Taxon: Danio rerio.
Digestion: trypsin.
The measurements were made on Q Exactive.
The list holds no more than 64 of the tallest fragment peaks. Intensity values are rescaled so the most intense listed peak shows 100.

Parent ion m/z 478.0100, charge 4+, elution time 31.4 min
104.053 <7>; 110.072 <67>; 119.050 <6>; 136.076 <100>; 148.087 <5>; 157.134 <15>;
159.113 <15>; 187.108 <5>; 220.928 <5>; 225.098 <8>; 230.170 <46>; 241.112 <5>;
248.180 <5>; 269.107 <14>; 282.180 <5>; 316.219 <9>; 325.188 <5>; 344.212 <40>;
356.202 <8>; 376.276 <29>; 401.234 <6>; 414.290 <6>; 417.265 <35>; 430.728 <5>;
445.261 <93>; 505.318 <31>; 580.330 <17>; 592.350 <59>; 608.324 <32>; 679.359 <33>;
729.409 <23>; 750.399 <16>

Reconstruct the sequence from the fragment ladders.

The precursor appears at m/z 478.0100 with charge 4+; its neutral mass is 1908.011 Da.

y fragments, read from the C-terminus, starting with one water and one proton (19.018):
y1 376.276: +357.258 = K(+229.16)
y2 505.318: +129.042 = E
y3 592.350: +87.032 = S
y4 729.409: +137.059 = H
Intact peptide (MH+) less the final y ion: 1179.61 = an unread stretch

b fragments, read from the N-terminus, starting with one proton (1.007):
b1 344.212: +343.205 = N with the terminal +229.16
b2 445.261: +101.049 = T
b3 608.324: +163.063 = Y
b4 679.359: +71.035 = A
b5 750.399: +71.040 = A

b 750.399 plus y 729.409 differs from the neutral mass plus two protons by 430.22 = an unread stretch

From these steps alone: [TMT6plex]-NTYAA<gap 430.22>HSEK[TMT6plex].

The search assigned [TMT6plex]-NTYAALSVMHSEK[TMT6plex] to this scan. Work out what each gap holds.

The gap of 430.22 is LSVM, calculated 430.225.
The peptide's calculated mass is 1908.018 Da.

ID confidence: 99%
Peak labels: 104.053 -> Imm-M, 110.072 -> Imm-H, 136.076 -> Imm-Y, 159.113 -> internal-SV-28, 187.108 -> internal-SV, 225.098 -> internal-HS, 230.170 -> tag ion, 241.112 -> internal-MH-28, 269.107 -> internal-MH, 316.219 -> a1, 344.212 -> b1, 356.202 -> y4-18(2+), 376.276 -> y1, 417.265 -> a2, 430.728 -> y5(2+), 445.261 -> b2, 505.318 -> y2, 592.350 -> y3, 608.324 -> b3, 679.359 -> b4, 729.409 -> y4, 750.399 -> b5